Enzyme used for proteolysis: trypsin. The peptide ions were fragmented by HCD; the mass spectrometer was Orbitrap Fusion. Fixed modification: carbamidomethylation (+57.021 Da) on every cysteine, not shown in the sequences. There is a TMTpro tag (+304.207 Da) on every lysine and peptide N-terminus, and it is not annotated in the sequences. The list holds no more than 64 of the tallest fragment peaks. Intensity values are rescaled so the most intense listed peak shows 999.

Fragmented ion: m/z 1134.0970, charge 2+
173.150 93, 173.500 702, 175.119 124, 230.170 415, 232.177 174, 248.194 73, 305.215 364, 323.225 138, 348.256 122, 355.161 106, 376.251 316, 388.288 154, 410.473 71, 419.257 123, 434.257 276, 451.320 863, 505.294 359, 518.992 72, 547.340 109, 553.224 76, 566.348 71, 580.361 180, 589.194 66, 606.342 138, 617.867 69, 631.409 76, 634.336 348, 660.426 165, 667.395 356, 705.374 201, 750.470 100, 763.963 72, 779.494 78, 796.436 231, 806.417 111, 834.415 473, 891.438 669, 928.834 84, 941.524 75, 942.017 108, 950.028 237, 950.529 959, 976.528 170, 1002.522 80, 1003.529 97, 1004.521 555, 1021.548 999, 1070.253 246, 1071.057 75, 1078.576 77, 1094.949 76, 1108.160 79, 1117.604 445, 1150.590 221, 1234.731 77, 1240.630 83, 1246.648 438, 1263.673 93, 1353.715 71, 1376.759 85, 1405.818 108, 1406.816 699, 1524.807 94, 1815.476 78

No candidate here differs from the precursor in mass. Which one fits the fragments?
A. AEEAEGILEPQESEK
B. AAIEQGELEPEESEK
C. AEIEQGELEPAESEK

A

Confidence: 0.99
Ion assignments: 305.215 (whole tag), 348.256 (a1), 355.161 (int(EPQ)), 376.251 (b1), 451.320 (y1), 505.294 (b2), 580.361 (y2), 606.342 (a3), 634.336 (b3), 667.395 (y3), 705.374 (b4), 796.436 (y4), 806.417 (a5), 834.415 (b5), 891.438 (b6), 976.528 (a7), 1003.529 (y6-H2O), 1004.521 (b7), 1021.548 (y6), 1117.604 (b8), 1150.590 (y7), 1246.648 (b9), 1263.673 (y8), 1376.759 (y9)